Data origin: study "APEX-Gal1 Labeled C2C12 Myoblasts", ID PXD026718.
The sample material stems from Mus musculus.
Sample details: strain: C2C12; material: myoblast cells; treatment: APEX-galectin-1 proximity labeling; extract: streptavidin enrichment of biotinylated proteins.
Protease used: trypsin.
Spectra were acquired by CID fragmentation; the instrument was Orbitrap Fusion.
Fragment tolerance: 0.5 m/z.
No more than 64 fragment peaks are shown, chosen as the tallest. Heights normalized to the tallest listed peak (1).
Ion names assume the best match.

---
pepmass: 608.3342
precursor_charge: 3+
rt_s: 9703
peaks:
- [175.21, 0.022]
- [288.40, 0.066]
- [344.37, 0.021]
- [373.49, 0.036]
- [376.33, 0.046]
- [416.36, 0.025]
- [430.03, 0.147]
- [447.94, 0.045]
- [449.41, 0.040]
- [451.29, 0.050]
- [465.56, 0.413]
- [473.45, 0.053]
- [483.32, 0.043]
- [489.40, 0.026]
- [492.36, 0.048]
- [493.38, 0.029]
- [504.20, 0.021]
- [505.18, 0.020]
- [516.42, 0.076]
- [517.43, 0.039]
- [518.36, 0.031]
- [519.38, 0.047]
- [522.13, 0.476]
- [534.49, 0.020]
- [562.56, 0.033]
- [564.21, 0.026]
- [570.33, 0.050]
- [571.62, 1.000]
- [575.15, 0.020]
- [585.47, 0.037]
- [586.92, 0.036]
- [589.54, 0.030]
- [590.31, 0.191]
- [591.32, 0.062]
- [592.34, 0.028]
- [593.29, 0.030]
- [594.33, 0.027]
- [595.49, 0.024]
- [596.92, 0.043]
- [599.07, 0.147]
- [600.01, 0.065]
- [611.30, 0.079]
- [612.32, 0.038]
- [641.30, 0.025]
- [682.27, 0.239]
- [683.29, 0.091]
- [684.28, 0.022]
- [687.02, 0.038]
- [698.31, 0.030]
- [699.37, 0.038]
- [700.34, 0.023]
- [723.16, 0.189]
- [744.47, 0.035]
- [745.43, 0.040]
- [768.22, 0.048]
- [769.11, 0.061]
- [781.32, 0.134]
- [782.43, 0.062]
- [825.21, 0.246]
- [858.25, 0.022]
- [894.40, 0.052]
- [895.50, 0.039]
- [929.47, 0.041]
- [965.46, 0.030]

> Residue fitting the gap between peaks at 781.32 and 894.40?
For a gap of 113.08, the match is leucine or isoleucine (L/I), with residue mass 113.08.

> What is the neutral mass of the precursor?
Applying (m/z − 1.00728) × 3 yields 1821.981 Da.

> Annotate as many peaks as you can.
[(175.21, "y1+"), (451.29, "y3+"), (611.30, "y4+"), (682.27, "y5+"), (781.32, "y6+"), (894.40, "y7+"), (965.46, "y8+"), (483.32, "y8++"), (745.43, "b5+"), (430.03, "b6++"), (929.47, "b7+"), (465.56, "b7++"), (522.13, "b8++"), (571.62, "b9++"), (825.21, "b13++"), (723.16, "y13-H2O++ or y13-NH3++"), (612.32, "y4+ isotope"), (683.29, "y5+ isotope"), (782.43, "y6+ isotope"), (895.50, "y7+ isotope")]

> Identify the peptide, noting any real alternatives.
{"(tmt)-MNAQAIALVAC(cam)YLR": "secure"}

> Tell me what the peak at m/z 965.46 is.
The peak at m/z 965.46 comes from y8+, that is, the last 8 residues (ALVACYLR), charge 1+.

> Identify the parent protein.
Mesothelin (Msln, Q61468), residues 409 to 422.